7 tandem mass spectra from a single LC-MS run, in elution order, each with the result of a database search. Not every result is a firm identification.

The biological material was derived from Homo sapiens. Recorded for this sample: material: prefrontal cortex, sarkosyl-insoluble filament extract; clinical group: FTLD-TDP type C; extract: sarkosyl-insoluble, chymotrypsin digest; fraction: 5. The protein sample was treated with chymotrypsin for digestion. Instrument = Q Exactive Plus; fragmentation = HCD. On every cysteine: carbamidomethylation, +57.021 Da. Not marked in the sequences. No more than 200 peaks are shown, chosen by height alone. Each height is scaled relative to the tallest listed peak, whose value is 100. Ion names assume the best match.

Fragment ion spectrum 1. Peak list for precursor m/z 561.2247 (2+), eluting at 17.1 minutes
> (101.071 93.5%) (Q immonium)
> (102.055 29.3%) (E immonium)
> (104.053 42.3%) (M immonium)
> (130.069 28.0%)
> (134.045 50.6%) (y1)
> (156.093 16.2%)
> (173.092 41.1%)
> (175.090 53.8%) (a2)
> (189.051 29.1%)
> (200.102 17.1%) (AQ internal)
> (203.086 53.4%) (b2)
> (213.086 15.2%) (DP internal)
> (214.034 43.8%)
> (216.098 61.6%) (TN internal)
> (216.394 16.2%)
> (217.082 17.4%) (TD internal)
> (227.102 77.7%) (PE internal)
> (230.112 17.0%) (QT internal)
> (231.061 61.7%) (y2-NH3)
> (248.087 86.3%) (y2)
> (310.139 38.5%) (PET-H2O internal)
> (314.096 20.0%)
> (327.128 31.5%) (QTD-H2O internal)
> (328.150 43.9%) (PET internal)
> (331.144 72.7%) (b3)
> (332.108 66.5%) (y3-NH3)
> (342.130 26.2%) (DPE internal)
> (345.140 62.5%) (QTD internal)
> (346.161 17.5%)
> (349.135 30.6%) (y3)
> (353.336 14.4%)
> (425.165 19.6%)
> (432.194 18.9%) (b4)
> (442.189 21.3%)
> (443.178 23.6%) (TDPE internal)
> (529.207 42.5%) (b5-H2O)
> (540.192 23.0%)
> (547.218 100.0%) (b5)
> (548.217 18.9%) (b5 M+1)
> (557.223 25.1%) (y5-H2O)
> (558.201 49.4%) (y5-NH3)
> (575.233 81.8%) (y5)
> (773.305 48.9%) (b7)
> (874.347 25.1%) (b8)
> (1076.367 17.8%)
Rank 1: MAQTDPETND (near certain)

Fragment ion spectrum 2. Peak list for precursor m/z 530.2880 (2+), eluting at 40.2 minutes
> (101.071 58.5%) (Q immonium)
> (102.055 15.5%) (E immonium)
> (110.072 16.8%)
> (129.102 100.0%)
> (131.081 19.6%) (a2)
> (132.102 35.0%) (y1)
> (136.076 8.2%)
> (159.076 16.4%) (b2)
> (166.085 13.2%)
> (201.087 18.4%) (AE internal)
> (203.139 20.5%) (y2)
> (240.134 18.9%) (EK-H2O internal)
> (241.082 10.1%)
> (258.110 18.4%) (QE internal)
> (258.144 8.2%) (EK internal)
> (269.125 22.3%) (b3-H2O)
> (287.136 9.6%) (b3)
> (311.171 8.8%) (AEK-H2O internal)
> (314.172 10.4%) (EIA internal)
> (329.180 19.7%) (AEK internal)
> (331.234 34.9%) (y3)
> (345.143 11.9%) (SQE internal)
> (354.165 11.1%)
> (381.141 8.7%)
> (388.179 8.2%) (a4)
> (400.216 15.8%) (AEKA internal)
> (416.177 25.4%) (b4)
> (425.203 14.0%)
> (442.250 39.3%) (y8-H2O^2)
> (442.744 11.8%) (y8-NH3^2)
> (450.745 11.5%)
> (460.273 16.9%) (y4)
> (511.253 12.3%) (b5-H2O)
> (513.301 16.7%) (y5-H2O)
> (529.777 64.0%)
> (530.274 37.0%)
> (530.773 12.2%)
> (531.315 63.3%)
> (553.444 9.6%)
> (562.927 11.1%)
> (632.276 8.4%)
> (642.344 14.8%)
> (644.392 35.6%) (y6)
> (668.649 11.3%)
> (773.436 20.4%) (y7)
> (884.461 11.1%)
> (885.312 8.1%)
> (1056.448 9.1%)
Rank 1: ASQEIAEKAL (likely) / ASQELAEKAL (long shot)
I/L variants: identical fragment masses.

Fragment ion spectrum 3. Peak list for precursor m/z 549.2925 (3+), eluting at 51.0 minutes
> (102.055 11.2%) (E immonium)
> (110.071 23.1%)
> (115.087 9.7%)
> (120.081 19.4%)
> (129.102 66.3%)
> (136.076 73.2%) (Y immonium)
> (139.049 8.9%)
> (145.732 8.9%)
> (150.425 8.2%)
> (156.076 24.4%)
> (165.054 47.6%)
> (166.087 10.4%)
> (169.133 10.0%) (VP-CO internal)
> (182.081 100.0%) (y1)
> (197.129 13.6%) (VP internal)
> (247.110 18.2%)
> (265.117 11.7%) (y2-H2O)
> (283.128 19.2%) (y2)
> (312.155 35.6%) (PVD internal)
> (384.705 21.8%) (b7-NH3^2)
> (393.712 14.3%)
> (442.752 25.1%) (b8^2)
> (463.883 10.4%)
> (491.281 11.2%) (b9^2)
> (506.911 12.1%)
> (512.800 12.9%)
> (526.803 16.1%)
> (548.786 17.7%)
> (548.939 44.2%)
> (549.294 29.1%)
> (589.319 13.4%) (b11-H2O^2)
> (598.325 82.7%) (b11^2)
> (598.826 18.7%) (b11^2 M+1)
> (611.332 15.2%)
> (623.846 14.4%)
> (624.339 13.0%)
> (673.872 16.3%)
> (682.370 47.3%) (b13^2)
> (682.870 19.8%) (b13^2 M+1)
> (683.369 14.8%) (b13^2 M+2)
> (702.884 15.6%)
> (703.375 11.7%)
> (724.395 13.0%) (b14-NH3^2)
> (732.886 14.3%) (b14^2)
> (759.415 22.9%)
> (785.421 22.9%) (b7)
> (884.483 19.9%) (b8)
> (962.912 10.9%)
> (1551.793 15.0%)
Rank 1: RIEGSNKVPVDPATY (very likely)

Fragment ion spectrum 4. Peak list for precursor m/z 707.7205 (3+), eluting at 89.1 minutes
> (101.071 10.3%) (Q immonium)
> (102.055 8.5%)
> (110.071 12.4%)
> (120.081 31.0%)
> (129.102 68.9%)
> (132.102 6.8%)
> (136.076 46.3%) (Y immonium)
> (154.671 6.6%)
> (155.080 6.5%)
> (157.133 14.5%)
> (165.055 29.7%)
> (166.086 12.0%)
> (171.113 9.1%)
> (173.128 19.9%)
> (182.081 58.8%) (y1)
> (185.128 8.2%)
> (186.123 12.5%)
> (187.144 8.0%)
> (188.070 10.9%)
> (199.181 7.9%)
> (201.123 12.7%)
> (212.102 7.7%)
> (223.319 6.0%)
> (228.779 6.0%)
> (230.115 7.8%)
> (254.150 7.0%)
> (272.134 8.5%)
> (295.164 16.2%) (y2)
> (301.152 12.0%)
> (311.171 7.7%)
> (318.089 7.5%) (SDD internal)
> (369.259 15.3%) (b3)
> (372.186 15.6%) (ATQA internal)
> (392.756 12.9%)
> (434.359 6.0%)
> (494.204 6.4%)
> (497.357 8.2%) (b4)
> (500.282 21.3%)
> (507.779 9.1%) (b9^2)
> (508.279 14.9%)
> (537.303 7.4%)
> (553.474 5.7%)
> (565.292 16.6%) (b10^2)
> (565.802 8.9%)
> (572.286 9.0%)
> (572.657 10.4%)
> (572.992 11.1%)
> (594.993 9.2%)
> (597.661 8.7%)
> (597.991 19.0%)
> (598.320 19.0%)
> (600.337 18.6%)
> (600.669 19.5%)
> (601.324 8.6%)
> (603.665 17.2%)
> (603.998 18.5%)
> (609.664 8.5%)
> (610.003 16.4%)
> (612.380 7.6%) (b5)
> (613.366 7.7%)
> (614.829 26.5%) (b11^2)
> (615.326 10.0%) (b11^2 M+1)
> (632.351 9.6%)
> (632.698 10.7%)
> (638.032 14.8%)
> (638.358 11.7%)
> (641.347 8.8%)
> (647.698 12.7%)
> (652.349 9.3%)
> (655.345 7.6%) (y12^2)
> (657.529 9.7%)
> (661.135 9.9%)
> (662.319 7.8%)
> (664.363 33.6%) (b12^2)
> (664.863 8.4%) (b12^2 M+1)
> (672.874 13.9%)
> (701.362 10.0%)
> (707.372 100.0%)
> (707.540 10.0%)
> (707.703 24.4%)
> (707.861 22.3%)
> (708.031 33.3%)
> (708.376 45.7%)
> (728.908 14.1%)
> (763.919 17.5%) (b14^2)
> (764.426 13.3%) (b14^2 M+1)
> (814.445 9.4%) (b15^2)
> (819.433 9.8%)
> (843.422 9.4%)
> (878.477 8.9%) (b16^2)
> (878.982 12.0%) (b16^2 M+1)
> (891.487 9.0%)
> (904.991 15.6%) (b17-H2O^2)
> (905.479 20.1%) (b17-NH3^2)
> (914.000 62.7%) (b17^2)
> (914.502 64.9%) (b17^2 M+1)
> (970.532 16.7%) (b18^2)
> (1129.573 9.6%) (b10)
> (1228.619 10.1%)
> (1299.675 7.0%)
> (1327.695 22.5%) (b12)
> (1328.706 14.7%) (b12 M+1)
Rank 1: RIVKDSLSDDVVKATQAIY (near certain)

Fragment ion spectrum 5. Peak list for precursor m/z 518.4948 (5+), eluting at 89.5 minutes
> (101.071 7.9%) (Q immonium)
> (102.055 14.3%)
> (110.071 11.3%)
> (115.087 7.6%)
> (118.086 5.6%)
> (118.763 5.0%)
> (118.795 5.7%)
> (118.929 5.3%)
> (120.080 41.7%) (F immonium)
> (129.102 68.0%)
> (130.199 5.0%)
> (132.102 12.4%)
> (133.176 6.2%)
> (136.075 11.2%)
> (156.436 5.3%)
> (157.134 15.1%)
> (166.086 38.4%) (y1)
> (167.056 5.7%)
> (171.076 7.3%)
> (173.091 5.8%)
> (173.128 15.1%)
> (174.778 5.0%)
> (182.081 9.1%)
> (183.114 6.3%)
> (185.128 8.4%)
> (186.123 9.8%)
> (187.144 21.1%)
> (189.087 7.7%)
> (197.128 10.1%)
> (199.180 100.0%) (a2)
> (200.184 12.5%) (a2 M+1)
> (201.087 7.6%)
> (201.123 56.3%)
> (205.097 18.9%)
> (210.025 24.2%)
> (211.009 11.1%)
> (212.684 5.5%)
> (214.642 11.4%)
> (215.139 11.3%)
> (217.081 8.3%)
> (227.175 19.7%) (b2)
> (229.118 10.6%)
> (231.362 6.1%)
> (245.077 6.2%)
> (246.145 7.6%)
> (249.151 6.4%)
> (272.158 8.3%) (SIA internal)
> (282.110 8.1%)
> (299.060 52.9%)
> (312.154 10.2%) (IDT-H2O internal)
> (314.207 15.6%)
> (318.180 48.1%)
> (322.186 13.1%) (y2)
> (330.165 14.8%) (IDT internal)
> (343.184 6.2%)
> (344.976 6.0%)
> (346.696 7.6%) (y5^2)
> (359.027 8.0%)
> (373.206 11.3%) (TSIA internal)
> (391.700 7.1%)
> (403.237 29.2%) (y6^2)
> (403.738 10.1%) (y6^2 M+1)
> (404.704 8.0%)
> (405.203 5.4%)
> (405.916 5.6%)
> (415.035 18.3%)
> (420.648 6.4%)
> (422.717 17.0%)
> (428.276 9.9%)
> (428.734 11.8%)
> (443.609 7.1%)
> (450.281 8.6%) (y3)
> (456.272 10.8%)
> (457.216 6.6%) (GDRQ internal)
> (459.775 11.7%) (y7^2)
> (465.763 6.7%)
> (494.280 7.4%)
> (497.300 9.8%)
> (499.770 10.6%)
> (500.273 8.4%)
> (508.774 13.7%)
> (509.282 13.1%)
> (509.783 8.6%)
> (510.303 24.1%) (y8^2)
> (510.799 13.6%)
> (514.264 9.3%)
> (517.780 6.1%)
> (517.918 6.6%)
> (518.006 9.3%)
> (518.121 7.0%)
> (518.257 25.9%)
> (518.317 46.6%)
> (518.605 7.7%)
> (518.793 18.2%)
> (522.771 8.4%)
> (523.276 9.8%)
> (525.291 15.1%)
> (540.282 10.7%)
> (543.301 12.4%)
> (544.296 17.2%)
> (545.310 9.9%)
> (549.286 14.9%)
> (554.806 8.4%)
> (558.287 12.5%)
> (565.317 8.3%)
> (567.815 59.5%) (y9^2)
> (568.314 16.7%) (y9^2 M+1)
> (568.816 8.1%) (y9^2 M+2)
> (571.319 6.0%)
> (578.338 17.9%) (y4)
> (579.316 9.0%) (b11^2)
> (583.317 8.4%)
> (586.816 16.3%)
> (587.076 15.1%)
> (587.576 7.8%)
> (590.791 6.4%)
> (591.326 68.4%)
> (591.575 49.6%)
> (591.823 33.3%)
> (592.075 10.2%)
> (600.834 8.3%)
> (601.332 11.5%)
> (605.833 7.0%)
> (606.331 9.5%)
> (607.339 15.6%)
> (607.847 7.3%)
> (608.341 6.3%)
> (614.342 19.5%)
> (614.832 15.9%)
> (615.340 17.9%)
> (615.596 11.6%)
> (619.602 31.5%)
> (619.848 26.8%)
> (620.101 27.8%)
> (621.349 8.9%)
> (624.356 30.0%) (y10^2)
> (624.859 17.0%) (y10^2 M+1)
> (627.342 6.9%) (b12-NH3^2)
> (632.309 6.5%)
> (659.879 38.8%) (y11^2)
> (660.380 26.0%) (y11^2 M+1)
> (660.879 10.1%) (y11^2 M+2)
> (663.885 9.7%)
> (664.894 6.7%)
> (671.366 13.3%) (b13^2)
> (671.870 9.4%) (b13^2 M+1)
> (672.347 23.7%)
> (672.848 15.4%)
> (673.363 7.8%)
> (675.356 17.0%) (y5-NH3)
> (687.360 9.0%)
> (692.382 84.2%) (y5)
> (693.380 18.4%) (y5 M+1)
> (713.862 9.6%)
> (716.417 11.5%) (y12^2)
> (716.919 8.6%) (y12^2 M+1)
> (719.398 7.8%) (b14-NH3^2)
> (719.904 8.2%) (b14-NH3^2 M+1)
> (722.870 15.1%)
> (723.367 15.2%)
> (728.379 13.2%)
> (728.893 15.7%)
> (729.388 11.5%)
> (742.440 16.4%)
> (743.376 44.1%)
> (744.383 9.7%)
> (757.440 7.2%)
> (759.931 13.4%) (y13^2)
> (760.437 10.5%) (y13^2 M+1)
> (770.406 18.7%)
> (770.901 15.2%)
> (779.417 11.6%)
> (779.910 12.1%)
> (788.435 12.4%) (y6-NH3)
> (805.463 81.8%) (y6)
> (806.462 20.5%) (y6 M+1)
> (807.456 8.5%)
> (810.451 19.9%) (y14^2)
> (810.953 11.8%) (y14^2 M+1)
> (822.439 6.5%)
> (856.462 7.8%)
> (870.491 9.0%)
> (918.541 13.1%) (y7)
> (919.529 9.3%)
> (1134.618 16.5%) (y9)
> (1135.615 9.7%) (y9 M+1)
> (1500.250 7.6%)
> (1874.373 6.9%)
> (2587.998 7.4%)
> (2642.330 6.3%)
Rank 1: IIGDRQTGKTSIAIDTIINQKRF (near certain)

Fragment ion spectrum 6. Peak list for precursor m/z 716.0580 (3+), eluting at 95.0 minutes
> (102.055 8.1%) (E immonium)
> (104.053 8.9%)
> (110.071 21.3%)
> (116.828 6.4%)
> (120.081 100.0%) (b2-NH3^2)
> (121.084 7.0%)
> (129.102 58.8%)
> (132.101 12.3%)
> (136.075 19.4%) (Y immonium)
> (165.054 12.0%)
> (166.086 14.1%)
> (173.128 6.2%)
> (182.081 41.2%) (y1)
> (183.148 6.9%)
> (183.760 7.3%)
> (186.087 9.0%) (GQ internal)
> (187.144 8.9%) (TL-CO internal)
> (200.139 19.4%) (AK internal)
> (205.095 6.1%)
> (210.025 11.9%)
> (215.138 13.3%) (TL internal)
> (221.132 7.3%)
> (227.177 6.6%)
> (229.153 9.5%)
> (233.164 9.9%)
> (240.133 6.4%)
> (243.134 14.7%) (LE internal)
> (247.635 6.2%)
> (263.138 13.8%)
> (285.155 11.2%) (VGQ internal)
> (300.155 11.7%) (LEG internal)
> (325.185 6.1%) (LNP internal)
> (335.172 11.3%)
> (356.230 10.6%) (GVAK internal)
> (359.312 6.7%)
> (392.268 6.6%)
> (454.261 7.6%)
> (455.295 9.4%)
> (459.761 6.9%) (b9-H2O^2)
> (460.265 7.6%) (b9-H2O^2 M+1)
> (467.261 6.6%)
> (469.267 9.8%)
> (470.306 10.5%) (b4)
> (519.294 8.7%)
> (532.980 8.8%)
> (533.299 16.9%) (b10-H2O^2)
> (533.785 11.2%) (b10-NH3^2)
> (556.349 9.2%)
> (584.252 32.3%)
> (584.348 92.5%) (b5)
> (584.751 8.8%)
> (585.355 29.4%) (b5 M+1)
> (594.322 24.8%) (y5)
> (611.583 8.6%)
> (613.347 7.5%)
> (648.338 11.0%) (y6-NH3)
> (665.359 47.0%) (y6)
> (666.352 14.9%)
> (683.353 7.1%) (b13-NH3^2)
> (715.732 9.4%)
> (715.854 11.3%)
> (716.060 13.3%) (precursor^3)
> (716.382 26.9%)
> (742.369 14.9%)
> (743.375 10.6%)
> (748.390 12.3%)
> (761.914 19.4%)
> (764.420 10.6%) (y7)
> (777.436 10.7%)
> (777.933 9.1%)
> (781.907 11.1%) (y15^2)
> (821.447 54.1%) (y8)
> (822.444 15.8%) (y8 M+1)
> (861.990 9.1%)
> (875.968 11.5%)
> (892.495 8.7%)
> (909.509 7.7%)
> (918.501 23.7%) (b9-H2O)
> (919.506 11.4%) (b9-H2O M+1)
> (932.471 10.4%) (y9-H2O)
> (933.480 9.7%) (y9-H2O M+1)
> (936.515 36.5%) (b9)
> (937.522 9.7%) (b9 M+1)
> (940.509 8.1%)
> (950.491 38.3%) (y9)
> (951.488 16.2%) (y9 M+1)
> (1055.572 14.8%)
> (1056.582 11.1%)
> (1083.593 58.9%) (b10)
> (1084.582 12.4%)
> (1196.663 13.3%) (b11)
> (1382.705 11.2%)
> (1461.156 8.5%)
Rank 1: RVTLNPPGTFLEGVAKVGQY (near certain)

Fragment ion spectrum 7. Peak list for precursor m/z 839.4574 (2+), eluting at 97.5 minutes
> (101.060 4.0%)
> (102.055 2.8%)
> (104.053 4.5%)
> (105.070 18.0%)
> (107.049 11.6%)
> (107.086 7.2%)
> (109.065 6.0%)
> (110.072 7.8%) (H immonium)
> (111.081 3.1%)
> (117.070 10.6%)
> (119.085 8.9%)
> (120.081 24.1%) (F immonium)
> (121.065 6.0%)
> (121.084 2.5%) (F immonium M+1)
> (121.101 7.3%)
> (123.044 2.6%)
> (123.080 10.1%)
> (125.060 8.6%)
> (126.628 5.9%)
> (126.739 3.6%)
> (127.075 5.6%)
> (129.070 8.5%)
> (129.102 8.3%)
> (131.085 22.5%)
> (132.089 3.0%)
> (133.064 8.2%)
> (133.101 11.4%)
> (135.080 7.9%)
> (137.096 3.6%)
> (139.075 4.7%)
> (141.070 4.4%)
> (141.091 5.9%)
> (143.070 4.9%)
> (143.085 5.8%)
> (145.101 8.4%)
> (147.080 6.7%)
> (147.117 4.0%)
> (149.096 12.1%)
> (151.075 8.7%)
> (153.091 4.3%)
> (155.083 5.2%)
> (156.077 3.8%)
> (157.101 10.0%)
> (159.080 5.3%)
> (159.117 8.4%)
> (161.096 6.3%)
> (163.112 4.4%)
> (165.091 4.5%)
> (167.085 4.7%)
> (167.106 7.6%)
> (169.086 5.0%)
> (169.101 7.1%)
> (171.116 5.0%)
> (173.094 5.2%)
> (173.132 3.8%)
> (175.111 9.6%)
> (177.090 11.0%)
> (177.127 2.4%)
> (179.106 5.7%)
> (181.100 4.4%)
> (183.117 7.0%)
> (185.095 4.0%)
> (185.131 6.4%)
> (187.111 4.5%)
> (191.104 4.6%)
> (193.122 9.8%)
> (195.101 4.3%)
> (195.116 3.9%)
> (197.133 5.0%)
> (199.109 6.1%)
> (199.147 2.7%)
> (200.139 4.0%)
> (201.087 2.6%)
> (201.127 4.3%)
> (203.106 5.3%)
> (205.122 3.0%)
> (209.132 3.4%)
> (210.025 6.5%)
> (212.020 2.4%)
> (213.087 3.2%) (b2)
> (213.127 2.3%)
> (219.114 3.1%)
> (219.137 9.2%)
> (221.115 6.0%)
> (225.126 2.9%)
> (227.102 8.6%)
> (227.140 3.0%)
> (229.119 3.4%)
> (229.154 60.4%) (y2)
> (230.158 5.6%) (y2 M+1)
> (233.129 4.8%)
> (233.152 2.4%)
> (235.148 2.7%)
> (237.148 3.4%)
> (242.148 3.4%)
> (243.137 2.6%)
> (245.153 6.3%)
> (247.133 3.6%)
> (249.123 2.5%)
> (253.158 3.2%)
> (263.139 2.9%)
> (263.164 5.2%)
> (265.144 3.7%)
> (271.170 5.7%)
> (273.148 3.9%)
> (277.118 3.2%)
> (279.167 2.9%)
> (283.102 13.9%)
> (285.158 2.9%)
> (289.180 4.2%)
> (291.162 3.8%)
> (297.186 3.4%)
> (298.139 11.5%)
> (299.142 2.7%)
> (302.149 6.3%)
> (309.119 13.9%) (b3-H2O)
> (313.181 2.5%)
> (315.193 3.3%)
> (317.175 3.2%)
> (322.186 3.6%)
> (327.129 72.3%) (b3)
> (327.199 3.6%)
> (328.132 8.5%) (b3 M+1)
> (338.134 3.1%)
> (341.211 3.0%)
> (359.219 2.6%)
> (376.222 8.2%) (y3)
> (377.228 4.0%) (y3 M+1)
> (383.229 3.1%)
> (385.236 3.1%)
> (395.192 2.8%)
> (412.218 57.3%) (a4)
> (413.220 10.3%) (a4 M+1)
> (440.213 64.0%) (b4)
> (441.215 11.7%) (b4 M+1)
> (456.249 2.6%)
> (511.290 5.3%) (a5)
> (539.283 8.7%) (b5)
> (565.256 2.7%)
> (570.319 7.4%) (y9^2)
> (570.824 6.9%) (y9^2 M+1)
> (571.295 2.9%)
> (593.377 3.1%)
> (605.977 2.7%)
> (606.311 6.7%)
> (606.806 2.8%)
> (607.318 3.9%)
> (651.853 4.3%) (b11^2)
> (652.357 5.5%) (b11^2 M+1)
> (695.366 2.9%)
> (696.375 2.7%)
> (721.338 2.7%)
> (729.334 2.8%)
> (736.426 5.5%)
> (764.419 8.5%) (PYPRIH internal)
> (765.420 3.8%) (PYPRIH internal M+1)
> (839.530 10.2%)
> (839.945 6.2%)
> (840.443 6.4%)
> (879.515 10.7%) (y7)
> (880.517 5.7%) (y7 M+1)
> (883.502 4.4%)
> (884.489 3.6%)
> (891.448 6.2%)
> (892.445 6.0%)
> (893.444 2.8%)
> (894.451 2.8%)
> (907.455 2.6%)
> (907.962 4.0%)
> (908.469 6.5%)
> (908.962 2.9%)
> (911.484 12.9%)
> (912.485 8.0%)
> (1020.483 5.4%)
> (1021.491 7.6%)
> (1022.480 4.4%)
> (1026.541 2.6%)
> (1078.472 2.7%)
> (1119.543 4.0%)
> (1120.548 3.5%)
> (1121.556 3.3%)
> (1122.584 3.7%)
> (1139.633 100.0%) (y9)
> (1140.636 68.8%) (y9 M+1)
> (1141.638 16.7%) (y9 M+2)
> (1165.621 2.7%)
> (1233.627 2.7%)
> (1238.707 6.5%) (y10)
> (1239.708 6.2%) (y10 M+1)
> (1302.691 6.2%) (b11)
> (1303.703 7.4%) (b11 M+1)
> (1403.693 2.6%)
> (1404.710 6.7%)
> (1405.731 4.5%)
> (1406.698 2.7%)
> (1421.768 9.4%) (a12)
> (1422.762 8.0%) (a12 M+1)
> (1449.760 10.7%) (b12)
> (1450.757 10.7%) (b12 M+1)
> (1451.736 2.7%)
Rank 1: (pyro)-QTNLVPYPRIHFPL (very likely)